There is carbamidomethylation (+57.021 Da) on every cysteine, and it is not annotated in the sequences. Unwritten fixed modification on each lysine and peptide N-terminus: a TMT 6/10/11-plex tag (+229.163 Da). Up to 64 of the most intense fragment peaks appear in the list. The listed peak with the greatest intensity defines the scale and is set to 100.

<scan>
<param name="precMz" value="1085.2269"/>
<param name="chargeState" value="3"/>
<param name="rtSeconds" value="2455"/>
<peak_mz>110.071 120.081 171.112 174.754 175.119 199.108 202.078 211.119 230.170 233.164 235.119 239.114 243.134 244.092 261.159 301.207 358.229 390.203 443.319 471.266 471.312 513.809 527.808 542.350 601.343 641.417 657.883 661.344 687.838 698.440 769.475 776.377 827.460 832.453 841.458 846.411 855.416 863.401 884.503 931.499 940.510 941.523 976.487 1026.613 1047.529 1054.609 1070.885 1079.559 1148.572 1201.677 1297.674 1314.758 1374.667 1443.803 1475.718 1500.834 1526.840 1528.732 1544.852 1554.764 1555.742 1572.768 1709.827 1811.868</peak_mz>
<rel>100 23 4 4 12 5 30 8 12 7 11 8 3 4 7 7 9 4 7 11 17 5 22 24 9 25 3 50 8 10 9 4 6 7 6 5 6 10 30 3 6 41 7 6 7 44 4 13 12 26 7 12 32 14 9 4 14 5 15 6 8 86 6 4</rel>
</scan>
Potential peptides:
1. AGIAVGADGLFIETHPTPETALSDGANMLR	0.50
2. AGIAVGADGIFIETHPTPETALSDGANMLR	0.50
Peak assignments, taking the likeliest candidate: {"110.071": "immonium H", "120.081": "immonium F", "171.112": "internal GI", "175.119": "y1", "199.108": "internal PT", "211.119": "internal TH-28", "230.170": "whole tag", "233.164": "internal LF-28", "235.119": "internal HP", "239.114": "internal TH", "243.134": "internal IE", "244.092": "internal GAD", "261.159": "internal LF", "301.207": "b1", "358.229": "b2", "390.203": "internal FIE", "443.319": "a3", "471.312": "b3", "542.350": "b4", "641.417": "b5", "661.344": "y6", "687.838": "y13^2", "698.440": "b6", "769.475": "b7", "776.377": "y7", "832.453": "b15-18^2", "841.458": "b15^2", "846.411": "y16-18^2", "855.416": "y16^2", "863.401": "y8", "884.503": "b8", "931.499": "b17-18^2", "940.510": "b17^2", "941.523": "b9", "976.487": "y9", "1026.613": "a10", "1047.529": "y10", "1054.609": "b10", "1079.559": "prec-17^3", "1148.572": "y11", "1201.677": "b11", "1314.758": "b12", "1374.667": "y13", "1443.803": "b13", "1475.718": "y14", "1526.840": "b14-18", "1544.852": "b14", "1554.764": "y15-18", "1555.742": "y15-17", "1572.768": "y15", "1709.827": "y16"}

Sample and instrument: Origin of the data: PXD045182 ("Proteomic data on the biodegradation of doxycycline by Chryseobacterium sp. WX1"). Taxon: Chryseobacterium sp. P567. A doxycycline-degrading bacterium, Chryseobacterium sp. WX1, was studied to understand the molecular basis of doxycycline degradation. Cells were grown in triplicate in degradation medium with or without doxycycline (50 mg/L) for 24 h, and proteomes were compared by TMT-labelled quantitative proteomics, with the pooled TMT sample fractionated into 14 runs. The sample: strain: WX1; material: cells; time: 24 h; medium: doxycycline degradation medium. Cleavage enzyme: trypsin. Acquisition: HCD on Orbitrap Exploris 480.